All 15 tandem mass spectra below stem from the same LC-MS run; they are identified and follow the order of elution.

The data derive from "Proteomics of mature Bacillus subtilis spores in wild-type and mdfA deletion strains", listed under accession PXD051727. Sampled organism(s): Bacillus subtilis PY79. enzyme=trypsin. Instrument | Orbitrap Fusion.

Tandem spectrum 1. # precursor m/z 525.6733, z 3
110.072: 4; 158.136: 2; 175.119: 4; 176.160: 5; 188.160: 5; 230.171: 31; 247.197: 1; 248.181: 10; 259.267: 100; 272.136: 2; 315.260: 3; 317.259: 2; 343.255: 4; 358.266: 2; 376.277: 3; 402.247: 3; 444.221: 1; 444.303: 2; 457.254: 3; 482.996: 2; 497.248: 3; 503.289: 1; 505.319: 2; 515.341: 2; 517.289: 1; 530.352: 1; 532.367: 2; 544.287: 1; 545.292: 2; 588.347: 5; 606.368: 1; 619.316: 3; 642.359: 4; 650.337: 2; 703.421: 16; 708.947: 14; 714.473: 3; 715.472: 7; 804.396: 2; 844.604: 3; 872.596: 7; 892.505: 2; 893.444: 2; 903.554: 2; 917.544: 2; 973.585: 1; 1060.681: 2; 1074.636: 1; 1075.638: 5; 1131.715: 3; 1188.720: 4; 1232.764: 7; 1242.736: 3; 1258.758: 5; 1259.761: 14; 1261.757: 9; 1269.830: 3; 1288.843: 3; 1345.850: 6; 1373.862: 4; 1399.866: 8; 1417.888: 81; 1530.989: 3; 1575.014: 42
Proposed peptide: (+229.16)-LTAK(+229.16)PTK(+229.16)E
How sure: 0.90
Other candidates: none found
Elemental formula: C63[13C]12H130N13[15N]3O19
Fragment ions: 1575.014 [precursor]; 230.171 [intact tag]; 703.421 [y4]; 1232.764 [y7]; 872.596 [b4]; 343.255 [b1]; 844.604 [a4]; 1131.715 [y6]; 315.260 [a1]; 444.303 [b2]; 1060.681 [y5]; 515.341 [b3]; 505.319 [y2]; 606.368 [y3]

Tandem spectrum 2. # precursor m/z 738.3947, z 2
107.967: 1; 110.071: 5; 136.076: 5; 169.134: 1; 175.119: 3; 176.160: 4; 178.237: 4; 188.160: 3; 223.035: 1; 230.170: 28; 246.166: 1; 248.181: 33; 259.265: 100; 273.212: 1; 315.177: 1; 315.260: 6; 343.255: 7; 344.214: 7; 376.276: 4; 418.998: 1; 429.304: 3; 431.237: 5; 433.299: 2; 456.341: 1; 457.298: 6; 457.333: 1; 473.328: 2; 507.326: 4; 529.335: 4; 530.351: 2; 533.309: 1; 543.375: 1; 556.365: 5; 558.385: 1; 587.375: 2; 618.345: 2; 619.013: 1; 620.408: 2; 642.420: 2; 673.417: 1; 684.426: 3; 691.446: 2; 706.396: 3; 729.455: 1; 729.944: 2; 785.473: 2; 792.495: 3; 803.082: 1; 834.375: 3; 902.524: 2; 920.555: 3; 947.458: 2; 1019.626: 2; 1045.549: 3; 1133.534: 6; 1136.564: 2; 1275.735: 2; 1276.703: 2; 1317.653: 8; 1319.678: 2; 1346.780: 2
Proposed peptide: (+229.16)-LWLSSNDQQR
How sure: 0.90
Other candidates: none found
Elemental formula: C61[13C]4H103N18[15N]O20
Fragment ions: 230.170 [intact tag]; 343.255 [b1]; 315.260 [a1]; 1133.534 [y9]; 431.237 [y3]; 529.335 [b2]; 834.375 [y7]; 1045.549 [b7]; 175.119 [y1]; 642.420 [b3]; 947.458 [y8]; 729.455 [b4]

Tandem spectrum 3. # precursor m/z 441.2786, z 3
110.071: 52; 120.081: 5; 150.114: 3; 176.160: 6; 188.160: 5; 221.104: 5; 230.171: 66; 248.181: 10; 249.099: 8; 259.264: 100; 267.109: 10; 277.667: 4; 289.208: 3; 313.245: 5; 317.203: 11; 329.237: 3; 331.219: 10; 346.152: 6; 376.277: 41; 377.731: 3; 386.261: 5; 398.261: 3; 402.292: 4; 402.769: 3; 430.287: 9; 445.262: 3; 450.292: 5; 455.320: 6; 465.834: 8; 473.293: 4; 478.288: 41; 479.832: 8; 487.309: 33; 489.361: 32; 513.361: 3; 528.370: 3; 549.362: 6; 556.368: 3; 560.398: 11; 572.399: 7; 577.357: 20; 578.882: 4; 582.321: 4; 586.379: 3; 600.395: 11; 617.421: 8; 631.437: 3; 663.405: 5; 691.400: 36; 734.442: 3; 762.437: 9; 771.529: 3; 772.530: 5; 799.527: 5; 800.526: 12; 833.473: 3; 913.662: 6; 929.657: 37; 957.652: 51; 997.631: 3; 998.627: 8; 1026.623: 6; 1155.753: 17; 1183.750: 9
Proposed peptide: (+229.16)-TFVNAALK(+229.16)
How sure: 0.99
Other candidates: none found
Elemental formula: C56[13C]8H106N12[15N]2O15
Fragment ions: 230.171 [intact tag]; 376.277 [y1]; 478.288 [b2]; 691.400 [b4]; 489.361 [y2]; 577.357 [b3]; 560.398 [y3]; 331.219 [b1]; 762.437 [b5]; 549.362 [a3]; 120.081 [imm. F]; 663.405 [a4]; 450.292 [a2]; 631.437 [y4]; 734.442 [a5]; 833.473 [b6]

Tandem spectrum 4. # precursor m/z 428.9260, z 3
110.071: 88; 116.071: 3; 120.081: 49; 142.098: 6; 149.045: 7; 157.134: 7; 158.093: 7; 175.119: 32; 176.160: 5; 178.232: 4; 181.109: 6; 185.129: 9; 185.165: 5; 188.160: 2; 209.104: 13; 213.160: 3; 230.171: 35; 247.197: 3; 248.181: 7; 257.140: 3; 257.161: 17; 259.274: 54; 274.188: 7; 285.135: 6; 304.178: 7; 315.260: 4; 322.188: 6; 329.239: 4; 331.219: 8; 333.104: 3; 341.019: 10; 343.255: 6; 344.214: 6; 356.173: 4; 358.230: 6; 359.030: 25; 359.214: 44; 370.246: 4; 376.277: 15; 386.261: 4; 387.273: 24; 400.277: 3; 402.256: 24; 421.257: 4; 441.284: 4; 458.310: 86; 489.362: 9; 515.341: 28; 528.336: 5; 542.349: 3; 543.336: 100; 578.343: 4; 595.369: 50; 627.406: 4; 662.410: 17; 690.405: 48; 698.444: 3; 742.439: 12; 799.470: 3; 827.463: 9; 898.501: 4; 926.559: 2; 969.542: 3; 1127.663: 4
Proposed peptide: (+229.16)-EAIFHALVR
How sure: 0.99
Other candidates: none found
Elemental formula: C57[13C]4H98N15[15N]O14
Fragment ions: 543.336 [b3]; 110.071 [imm. H]; 458.310 [y4]; 595.369 [y5]; 120.081 [imm. F]; 690.405 [b4]; 359.214 [b1]; 230.171 [intact tag]; 175.119 [y1]; 515.341 [a3]; 387.273 [y3]; 402.256 [a2]; 662.410 [a4]; 257.161 [y2-NH3]; 209.104 [int HA]; 742.439 [y6]; 185.129 [int AI]; 827.463 [b5]; 331.219 [a1]; 158.093 [y1-NH3]; 157.134 [int AI-CO]; 274.188 [y2]; 322.188 [int HAL]; 285.135 [int FH]; 181.109 [int HA-CO]; 185.165 [int LV-CO]; 441.284 [y4-NH3]; 356.173 [int FHA]; 578.343 [y5-NH3]; 370.246 [y3-NH3]; 421.257 [int HALV]; 898.501 [b6]; 799.470 [a5]; 213.160 [int LV]; 257.140 [int FH-CO]; 926.559 [y8]

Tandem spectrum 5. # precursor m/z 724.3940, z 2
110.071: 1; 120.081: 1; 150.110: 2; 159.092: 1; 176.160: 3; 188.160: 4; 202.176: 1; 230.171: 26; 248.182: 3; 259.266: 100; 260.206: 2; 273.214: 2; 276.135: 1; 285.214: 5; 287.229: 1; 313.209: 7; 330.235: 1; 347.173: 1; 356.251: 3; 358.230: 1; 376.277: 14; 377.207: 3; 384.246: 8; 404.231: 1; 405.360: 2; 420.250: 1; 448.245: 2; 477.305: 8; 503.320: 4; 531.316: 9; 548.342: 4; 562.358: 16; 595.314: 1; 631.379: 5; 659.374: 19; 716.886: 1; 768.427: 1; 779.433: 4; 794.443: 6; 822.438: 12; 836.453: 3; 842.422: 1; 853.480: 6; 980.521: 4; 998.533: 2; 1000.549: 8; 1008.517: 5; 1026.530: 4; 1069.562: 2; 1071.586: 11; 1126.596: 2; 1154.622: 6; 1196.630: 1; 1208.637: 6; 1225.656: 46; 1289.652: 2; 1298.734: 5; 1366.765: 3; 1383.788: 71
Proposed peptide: (+229.16)-M(+15.99)AFQYWK(+229.16)
How sure: 0.90
Other candidates: none found
Elemental formula: C64[13C]8H104N12[15N]2O15S
Fragment ions: 230.171 [intact tag]; 659.374 [b4-CH4SO]; 562.358 [y2]; 376.277 [y1]; 822.438 [b5-CH4SO]; 1071.586 [y6]; 531.316 [b3-CH4SO]; 384.246 [b2-CH4SO]; 1000.549 [y5]; 853.480 [y4]; 1008.517 [b6-CH4SO]; 377.207 [b1]; 836.453 [y4-NH3]; 448.245 [b2]; 120.081 [imm. F]; 595.314 [b3]; 420.250 [a2]; 159.092 [imm. W]

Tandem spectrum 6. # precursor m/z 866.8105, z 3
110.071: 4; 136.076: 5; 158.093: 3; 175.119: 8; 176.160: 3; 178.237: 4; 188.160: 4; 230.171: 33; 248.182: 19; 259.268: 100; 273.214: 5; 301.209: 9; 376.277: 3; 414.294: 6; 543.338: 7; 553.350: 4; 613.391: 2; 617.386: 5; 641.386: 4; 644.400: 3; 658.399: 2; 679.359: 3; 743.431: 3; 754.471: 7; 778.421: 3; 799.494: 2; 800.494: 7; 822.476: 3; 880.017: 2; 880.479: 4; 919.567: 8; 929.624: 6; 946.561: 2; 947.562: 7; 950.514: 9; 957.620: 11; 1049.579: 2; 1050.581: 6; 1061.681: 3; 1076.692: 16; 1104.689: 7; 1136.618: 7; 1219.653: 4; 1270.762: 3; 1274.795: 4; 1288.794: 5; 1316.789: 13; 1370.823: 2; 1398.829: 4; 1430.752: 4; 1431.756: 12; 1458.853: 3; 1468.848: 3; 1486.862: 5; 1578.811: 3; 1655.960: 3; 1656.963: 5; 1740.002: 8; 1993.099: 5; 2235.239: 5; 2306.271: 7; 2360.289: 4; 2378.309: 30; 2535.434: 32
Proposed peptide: (+229.16)-ALEGK(+229.16)FPNM(+15.99)SVATVYNNLR
How sure: 0.99
Other candidates: none found
Elemental formula: C110[13C]8H190N28[15N]2O33S
Fragment ions: 230.171 [intact tag]; 1076.692 [a6]; 957.620 [b5]; 301.209 [b1]; 950.514 [y8]; 175.119 [y1]; 1104.689 [b6]; 543.338 [b3]; 1136.618 [y10]; 414.294 [b2]; 929.624 [a5]; 1656.963 [b12-CH4SO M+1]; 273.214 [a1]; 136.076 [imm. Y]; 1430.752 [y13-CH4SO]; 1219.653 [y11-CH4SO]; 1398.829 [b9-CH4SO]; 1655.960 [b12-CH4SO]; 778.421 [y6]; 679.359 [y5]; 158.093 [y1-NH3]; 658.399 [b8²⁺]; 1049.579 [y9]

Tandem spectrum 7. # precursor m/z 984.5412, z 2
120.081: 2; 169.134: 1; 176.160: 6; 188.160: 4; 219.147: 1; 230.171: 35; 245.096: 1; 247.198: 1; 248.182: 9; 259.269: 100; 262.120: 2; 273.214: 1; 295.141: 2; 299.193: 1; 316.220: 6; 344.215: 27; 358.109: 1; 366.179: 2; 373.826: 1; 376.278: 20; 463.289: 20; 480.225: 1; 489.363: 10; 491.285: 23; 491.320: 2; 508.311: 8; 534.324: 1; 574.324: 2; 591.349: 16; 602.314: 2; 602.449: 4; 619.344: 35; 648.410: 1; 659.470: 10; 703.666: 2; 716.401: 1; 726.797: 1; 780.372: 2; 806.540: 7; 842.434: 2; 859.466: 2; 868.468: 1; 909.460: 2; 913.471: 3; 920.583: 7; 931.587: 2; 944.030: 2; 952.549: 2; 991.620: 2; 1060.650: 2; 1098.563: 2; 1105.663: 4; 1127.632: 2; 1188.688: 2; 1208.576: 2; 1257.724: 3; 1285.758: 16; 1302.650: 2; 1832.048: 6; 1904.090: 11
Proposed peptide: (+229.16)-NFQPM(+15.99)NANFGLLK(+229.16)
How sure: 0.99
Other candidates: none found
Elemental formula: C84[13C]8H144N20[15N]2O23S
Fragment ions: 230.171 [intact tag]; 619.344 [b3]; 344.215 [b1]; 491.285 [b2]; 376.278 [y1]; 463.289 [a2]; 591.349 [a3]; 1285.758 [y10-CH4SO]; 659.470 [y4]; 489.363 [y2]; 920.583 [y6]; 806.540 [y5]; 316.220 [a1]; 1105.663 [y8]; 602.449 [y3]; 991.620 [y7]; 602.314 [b3-NH3]; 262.120 [int NF]; 120.081 [imm. F]; 1098.563 [b8-CH4SO]; 952.549 [precursor-CH4SO²⁺]; 1302.650 [b10-CH4SO]; 716.401 [b4]; 245.096 [int PM(+15.99)]

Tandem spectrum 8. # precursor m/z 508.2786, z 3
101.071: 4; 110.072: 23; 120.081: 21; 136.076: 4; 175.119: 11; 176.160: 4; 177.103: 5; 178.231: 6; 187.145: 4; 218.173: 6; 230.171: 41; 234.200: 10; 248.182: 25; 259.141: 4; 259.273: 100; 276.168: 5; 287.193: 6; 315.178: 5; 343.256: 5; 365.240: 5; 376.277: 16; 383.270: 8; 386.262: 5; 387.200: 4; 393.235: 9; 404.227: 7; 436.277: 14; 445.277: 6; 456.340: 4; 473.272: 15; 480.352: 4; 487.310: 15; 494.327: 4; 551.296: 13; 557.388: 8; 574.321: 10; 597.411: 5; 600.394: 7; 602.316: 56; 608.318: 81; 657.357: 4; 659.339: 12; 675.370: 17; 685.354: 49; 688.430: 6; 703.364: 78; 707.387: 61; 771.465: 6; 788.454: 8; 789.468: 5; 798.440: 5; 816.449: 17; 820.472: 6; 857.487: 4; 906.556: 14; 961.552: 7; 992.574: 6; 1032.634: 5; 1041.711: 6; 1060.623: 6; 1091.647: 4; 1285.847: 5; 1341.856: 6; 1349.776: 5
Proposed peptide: (+229.16)-GWETIVGFQTR
How sure: 0.99
Other candidates: none found
Elemental formula: C67[13C]4H108N17[15N]O19
Fragment ions: 608.318 [y5]; 703.364 [b4]; 707.387 [y6]; 602.316 [b3]; 685.354 [b4-H2O]; 230.171 [intact tag]; 120.081 [imm. F]; 675.370 [a4]; 816.449 [b5]; 473.272 [b2]; 551.296 [y4]; 175.119 [y1]; 574.321 [a3]; 788.454 [a5]; 404.227 [y3]; 445.277 [a2]; 820.472 [y7]; 287.193 [b1]; 798.440 [b5-H2O]; 276.168 [y2]; 259.141 [y2-NH3]; 387.200 [y3-NH3]; 101.071 [imm. Q]

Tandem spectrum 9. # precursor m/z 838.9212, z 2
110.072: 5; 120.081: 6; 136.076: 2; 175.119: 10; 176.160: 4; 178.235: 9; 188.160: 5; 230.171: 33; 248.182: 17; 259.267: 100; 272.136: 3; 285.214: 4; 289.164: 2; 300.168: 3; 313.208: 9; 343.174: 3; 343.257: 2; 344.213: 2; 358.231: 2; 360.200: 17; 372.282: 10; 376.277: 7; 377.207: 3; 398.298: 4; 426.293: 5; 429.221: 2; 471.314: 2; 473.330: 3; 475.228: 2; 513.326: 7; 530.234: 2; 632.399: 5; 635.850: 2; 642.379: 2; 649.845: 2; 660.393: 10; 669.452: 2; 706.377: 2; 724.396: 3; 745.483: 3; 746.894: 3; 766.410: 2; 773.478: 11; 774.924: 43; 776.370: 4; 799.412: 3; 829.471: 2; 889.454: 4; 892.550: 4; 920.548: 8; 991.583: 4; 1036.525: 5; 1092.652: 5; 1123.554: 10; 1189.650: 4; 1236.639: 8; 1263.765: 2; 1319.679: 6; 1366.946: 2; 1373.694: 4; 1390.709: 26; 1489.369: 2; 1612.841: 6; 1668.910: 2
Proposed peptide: (+229.16)-M(+15.99)ISFIFAM(+15.99)DANR
How sure: 0.90
Other candidates: none found
Elemental formula: C71[13C]4H118N17[15N]O21S2
Fragment ions: 230.171 [intact tag]; 360.200 [y3]; 773.478 [b5-CH4SO]; 660.393 [b4-CH4SO]; 175.119 [y1]; 1123.554 [y10-CH4SO]; 1236.639 [y11-CH4SO]; 920.548 [b6-CH4SO]; 513.326 [b3-CH4SO]; 120.081 [imm. F]; 1036.525 [y9-CH4SO]; 426.293 [b2-CH4SO]; 889.454 [y8-CH4SO]; 991.583 [b7-CH4SO]; 776.370 [y7-CH4SO]; 272.136 [y2-NH3]; 724.396 [b4]; 377.207 [b1]; 343.174 [y3-NH3]; 475.228 [y4]; 289.164 [y2]; 706.377 [b4-H2O]

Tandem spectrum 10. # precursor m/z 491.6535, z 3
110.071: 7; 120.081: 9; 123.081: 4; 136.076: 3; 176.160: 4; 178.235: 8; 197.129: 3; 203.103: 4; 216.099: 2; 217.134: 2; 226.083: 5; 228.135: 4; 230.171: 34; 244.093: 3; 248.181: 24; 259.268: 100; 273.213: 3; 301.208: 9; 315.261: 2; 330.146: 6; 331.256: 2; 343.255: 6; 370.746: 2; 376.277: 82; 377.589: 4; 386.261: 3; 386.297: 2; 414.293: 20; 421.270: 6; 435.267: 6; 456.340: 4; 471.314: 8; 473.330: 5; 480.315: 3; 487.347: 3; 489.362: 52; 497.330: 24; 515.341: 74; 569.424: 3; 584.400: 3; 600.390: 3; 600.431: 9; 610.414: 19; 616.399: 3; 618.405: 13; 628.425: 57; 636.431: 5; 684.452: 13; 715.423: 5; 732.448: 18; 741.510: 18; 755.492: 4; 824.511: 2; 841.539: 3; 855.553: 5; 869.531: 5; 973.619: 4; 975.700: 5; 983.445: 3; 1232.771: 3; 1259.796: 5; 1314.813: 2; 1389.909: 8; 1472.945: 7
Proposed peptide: (+229.16)-ALTILNELK(+229.16)
How sure: 0.99
Other candidates: none found
Elemental formula: C62[13C]8H123N13[15N]2O18
Fragment ions: 376.277 [y1]; 515.341 [b3]; 628.425 [b4]; 489.362 [y2]; 230.171 [intact tag]; 497.330 [b3-H2O]; 414.293 [b2]; 610.414 [b4-H2O]; 732.448 [y4]; 741.510 [b5]; 618.405 [y3]; 600.431 [a4]; 301.208 [b1]; 1472.945 [precursor]; 715.423 [y4-NH3]; 226.083 [int NE-H2O]; 855.553 [b6]; 228.135 [int LN]; 244.093 [int NE]; 600.390 [y3-H2O]; 487.347 [a3]; 273.213 [a1]; 386.297 [a2]; 216.099 [int NE-CO]

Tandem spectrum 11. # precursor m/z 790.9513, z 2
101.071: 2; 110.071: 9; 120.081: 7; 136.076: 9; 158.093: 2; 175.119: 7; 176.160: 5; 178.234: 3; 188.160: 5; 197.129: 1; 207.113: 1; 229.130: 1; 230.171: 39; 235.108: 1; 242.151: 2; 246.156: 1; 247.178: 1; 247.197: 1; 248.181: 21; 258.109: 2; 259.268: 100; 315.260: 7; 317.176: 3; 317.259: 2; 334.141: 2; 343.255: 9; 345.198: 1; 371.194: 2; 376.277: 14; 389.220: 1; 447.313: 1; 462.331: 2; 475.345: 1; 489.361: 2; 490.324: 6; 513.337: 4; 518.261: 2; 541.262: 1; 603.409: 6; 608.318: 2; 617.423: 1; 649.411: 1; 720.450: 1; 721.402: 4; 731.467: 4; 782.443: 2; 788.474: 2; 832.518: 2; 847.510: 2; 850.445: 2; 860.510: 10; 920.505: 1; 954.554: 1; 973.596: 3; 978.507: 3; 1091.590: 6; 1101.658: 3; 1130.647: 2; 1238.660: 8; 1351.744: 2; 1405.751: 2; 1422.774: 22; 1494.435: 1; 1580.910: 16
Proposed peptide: (+229.16)-LFLQEIQAYAR
How sure: 0.99
Other candidates: none found
Elemental formula: C71[13C]4H118N17[15N]O19
Fragment ions: 230.171 [intact tag]; 1580.910 [precursor]; 860.510 [b5]; 136.076 [imm. Y]; 343.255 [b1]; 1238.660 [y10]; 315.260 [a1]; 175.119 [y1]; 120.081 [imm. F]; 603.409 [b3]; 490.324 [b2]; 1091.590 [y9]; 731.467 [b4]; 721.402 [y6]; 978.507 [y8]; 973.596 [b6]; 1101.658 [b7]; 371.194 [int LQE]; 850.445 [y7]; 101.071 [imm. Q]; 832.518 [a5]; 158.093 [y1-NH3]; 462.331 [a2]; 782.443 [precursor-NH3²⁺]; 608.318 [y5]; 518.261 [int FLQE]; 389.220 [int FLQ]; 246.156 [y2]; 229.130 [y2-NH3]

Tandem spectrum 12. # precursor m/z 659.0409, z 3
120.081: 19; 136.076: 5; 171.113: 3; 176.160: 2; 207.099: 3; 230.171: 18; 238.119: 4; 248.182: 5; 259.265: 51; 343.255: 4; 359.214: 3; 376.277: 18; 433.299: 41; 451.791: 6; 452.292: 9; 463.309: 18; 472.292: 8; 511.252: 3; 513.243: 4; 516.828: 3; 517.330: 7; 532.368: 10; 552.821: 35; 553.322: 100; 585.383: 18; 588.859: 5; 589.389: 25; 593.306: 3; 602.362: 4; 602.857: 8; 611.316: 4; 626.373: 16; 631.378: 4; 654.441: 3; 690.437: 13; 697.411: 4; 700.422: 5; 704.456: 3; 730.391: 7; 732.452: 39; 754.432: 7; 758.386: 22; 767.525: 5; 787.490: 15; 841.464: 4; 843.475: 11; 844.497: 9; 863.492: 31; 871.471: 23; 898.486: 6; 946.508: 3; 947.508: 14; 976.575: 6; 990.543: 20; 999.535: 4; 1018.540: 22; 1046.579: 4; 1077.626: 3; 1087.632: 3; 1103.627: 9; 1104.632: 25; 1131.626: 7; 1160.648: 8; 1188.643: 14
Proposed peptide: (+229.16)-EIIFMITGSGAYSK(+229.16)
How sure: 0.90
Other candidates: none found
Elemental formula: C85[13C]8H149N17[15N]2O25S
Fragment ions: 732.452 [b4]; 863.492 [b5]; 120.081 [imm. F]; 230.171 [intact tag]; 585.383 [b3]; 463.309 [y2]; 376.277 [y1]; 626.373 [y3]; 754.432 [y5]; 898.486 [y7]; 976.575 [b6]; 136.076 [imm. Y]; 999.535 [y8]; 697.411 [y4]; 841.464 [y6]; 359.214 [b1]; 1077.626 [b7]; 704.456 [a4]

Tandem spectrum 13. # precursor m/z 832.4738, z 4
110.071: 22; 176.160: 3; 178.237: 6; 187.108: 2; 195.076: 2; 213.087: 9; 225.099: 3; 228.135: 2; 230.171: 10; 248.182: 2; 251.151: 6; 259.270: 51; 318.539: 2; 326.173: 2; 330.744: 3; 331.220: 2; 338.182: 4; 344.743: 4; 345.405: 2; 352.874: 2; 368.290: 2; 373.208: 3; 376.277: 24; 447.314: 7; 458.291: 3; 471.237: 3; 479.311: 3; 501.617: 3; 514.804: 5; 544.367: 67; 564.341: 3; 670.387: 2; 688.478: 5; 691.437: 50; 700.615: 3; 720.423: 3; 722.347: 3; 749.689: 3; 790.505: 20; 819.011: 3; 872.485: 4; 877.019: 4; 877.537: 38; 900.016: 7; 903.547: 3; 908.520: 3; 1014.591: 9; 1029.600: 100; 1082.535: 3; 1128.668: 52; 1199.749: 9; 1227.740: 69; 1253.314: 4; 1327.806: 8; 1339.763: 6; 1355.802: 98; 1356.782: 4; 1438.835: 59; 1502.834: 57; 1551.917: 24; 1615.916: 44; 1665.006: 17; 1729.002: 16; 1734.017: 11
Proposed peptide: (+229.16)-TK(+229.16)PEDVVQM(+15.99)LLSATPDLHSVFPAK(+229.16)
How sure: 0.99
Other candidates: none found
Elemental formula: C142[13C]12H251N32[15N]3O43S
Fragment ions: 1029.600 [b5]; 1355.802 [b8]; 1227.740 [b7]; 544.367 [y3]; 1438.835 [b9-CH4SO]; 1502.834 [b9]; 1128.668 [b6]; 691.437 [y4]; 1615.916 [b10]; 877.537 [y6]; 1551.917 [b10-CH4SO]; 376.277 [y1]; 110.071 [imm. H]; 790.505 [y5]; 1665.006 [b11-CH4SO]; 1729.002 [b11]; 230.171 [intact tag]; 213.087 [int PD]; 1199.749 [a7]; 1014.591 [y7]; 1327.806 [a8]; 900.016 [b12-NH3²⁺]; 447.314 [y2]; 251.151 [int LH]; 1339.763 [y10]; 688.478 [b2]; 338.182 [int LHS]; 344.743 [b2²⁺]; 471.237 [int HSVF]; 225.099 [int HS]; 908.520 [b12²⁺]; 564.341 [y8²⁺]; 373.208 [int LSAT]; 670.387 [y10²⁺]; 228.135 [int VQ]; 331.220 [b1]; 326.173 [int PDL]; 187.108 [int SV]

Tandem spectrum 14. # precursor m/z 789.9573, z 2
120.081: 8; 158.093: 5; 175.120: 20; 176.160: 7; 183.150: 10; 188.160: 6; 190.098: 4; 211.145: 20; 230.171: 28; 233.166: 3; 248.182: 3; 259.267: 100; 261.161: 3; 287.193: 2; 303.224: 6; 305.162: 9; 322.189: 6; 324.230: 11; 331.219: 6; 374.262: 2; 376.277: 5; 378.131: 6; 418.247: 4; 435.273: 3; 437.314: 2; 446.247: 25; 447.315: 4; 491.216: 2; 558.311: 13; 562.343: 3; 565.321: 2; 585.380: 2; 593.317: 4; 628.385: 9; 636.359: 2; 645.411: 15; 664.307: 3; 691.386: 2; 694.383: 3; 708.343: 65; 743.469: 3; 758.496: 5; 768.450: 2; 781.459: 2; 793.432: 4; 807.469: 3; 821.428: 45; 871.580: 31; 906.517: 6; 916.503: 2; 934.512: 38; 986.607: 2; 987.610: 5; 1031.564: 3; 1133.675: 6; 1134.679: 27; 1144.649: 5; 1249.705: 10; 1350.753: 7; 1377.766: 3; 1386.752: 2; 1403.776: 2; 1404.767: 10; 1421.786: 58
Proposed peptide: (+229.16)-TDFDLLPLIFR
How sure: 0.99
Other candidates: none found
Elemental formula: C73[13C]4H120N15[15N]O19
Fragment ions: 708.343 [b4]; 821.428 [b5]; 934.512 [b6]; 871.580 [y7]; 230.171 [intact tag]; 446.247 [b2]; 175.120 [y1]; 211.145 [int LP]; 645.411 [y5]; 324.230 [int LLP]; 183.150 [int LP-CO]; 305.162 [y2-NH3]; 628.385 [y5-NH3]; 120.081 [imm. F]; 906.517 [a6]; 1133.675 [y9]; 331.219 [b1]; 322.189 [y2]; 378.131 [int DFD]; 303.224 [a1]; 1144.649 [b8]; 758.496 [y6]; 158.093 [y1-NH3]; 593.317 [b3]; 793.432 [a5]; 418.247 [a2]; 435.273 [y3]; 233.166 [int IF-CO]; 1031.564 [b7]; 261.161 [int IF]; 986.607 [y8]; 491.216 [int DFDL]; 565.321 [a3]; 916.503 [b6-H2O]; 437.314 [int LLPL]

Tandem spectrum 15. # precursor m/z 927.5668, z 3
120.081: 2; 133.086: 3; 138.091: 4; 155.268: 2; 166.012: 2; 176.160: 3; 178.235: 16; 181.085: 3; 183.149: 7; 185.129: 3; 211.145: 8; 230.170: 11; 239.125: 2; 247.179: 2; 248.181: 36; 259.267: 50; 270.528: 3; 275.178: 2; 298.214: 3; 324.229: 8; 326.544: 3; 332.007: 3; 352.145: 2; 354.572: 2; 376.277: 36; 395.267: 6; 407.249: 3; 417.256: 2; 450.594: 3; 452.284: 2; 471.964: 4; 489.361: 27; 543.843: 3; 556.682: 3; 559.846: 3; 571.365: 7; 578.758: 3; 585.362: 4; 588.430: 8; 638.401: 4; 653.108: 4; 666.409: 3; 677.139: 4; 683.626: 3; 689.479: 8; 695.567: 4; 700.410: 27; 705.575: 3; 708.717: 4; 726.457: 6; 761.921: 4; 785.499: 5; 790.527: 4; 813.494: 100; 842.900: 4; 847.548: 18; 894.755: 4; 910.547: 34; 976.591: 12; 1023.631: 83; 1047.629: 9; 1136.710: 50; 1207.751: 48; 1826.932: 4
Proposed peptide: (+229.16)-LIDEIPIIALLATQAEGTTVIK(+229.16)
How sure: 0.99
Other candidates: none found
Elemental formula: C122[13C]8H224N26[15N]2O37
Fragment ions: 813.494 [b5]; 1023.631 [b7]; 1136.710 [b8]; 1207.751 [b9]; 376.277 [y1]; 910.547 [b6]; 700.410 [b4]; 489.361 [y2]; 847.548 [y6]; 976.591 [y7]; 230.170 [intact tag]; 1047.629 [y8]; 689.479 [y4]; 324.229 [int IPI]; 588.430 [y3]; 211.145 [int IP]; 571.365 [b3]; 183.149 [int IP-CO]; 395.267 [int PIIA]; 785.499 [a5]; 790.527 [y5]; 298.214 [int IIA]; 185.129 [int IA]